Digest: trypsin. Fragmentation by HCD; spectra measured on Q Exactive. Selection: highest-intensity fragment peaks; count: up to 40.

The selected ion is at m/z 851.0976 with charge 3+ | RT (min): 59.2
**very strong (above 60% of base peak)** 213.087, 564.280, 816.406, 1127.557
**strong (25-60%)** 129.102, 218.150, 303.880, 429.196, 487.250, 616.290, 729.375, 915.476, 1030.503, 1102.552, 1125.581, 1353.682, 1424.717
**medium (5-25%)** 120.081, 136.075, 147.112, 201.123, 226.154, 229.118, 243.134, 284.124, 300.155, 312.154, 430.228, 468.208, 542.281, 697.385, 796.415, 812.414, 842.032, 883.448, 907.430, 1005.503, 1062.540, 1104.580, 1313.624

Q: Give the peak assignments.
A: 129.10 is y1-H2O, 147.11 is y1, 201.12 is y2-NH3, 213.09 is int PD, 218.15 is y2, 226.15 is int PK, 229.12 is int DI, 243.13 is int IE, 284.12 is int DAP, 300.16 is b3, 312.15 is int PDV, 429.20 is b4, 430.23 is y4, 487.25 is y5, 542.28 is b5, 564.28 is y11++, 616.29 is y6, 729.38 is y7, 816.41 is y8, 915.48 is y9, 1005.50 is y20++, 1030.50 is y10, 1125.58 is b11, 1127.56 is y11, 1313.62 is y13, 1353.68 is b13, 1424.72 is b14

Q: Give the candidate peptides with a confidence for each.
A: ADIEISGPKVDIDAPDVSIEGPDAK (confidence 99%)

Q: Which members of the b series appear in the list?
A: b3, b4, b5, b11, b13 and b14.